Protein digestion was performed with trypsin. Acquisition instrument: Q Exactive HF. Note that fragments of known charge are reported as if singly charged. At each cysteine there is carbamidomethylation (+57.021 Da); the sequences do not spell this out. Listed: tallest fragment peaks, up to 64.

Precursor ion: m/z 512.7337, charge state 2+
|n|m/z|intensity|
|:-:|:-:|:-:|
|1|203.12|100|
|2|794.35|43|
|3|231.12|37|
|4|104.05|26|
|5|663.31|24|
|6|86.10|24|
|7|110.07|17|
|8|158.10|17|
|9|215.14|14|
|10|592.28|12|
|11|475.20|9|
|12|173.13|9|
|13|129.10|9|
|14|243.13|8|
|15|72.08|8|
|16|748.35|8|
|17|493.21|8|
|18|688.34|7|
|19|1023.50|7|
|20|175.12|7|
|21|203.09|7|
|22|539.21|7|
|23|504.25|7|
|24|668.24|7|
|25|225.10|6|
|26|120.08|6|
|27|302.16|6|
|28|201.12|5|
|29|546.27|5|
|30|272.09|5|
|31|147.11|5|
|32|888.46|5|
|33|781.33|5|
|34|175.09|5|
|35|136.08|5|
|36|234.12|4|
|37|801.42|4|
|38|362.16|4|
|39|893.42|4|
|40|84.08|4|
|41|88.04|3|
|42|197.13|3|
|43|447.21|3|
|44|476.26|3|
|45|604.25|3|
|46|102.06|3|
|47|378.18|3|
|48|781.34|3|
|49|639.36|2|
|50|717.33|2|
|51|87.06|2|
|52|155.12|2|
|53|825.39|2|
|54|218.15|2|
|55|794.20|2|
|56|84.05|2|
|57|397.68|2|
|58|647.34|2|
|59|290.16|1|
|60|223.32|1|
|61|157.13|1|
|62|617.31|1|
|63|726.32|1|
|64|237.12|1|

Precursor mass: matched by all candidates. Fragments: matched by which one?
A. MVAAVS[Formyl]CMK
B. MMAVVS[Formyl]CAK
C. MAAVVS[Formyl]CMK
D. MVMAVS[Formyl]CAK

D

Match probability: 90%
Assignments: y1 = 147.11, y2 = 218.15, y3 = 378.18, y4 = 493.21, y5 = 592.28, y6 = 663.31, y7 = 794.35, y7^2 = 397.68, y8 = 893.42, b2 = 231.12, b3 = 362.16, y1-H2O = 129.10, y2-NH3 = 201.12, y4-H2O = 475.20, a2 = 203.12, internal MA-CO = 175.09, internal MA = 203.09, internal VMA = 302.16, immonium V = 72.08, immonium K-NH3 = 84.08, immonium M = 104.05